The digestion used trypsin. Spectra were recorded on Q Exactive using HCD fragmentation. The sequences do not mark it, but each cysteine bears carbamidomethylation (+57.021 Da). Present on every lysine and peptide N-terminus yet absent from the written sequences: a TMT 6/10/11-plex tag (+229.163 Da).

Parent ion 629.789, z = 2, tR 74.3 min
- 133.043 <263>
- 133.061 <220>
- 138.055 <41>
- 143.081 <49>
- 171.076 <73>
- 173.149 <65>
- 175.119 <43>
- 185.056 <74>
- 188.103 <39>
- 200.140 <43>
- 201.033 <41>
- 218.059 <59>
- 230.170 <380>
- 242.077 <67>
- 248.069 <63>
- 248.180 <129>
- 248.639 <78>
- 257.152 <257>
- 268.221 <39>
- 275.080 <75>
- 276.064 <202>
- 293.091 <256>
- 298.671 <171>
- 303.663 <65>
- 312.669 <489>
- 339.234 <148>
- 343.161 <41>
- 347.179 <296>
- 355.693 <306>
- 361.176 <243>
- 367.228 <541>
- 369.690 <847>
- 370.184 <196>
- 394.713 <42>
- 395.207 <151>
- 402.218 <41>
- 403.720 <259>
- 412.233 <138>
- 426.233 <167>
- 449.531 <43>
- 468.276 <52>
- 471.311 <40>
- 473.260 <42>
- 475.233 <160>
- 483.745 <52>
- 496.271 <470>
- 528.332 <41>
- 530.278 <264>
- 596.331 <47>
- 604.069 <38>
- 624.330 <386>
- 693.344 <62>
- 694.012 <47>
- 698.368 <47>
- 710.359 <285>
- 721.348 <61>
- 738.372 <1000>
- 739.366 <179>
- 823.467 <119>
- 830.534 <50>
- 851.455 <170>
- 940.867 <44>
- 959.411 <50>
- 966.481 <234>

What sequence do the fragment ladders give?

For the precursor at m/z 629.789 in charge state 2+, the neutral mass is 1257.563 Da.

Take a proton (1.007) as the start and read the b series from the N-terminus:
b1 367.228: +366.221 = H with the terminal +229.16
b2 496.271: +129.043 = E
b3 624.330: +128.059 = Q
b4 738.372: +114.042 = N
b5 851.455: +113.083 = L/I
b6 966.481: +115.026 = D
MH+ - H2O - last b ion: 274.08 = a gap (could be C(+57.02) + N, in either order)

Sequence with mass gaps: HEQNLD[274.08]. Any L could be I.

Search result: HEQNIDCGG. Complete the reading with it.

C[Carbamidomethyl]GG accounts for the 274.08 gap (calc. 274.074).
Peptide mass: 1257.561 Da (calculated).

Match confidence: 99%
Assignments:
- y(2), 133.061
- y(3), 293.091
- b(1), 367.228
- b(2), 496.271
- b(3), 624.330
- b(4), 738.372
- b(4) 2+, 369.690
- b(5), 851.455
- b(5) 2+, 426.233
- b(6), 966.481
- b(6) 2+, 483.745
- y(3)-H2O, 275.080
- b(4)-NH3, 721.348
- b(4)-NH3 2+, 361.176
- b(6)-NH3 2+, 475.233
- a(1), 339.234
- a(2), 468.276
- a(3), 596.331
- a(5), 823.467
- int(CG), 218.059
- int(DC-CO), 248.069
- int(DC), 276.064
- int(NID), 343.161
- C(cam) immonium, 133.043
- whole tag, 230.170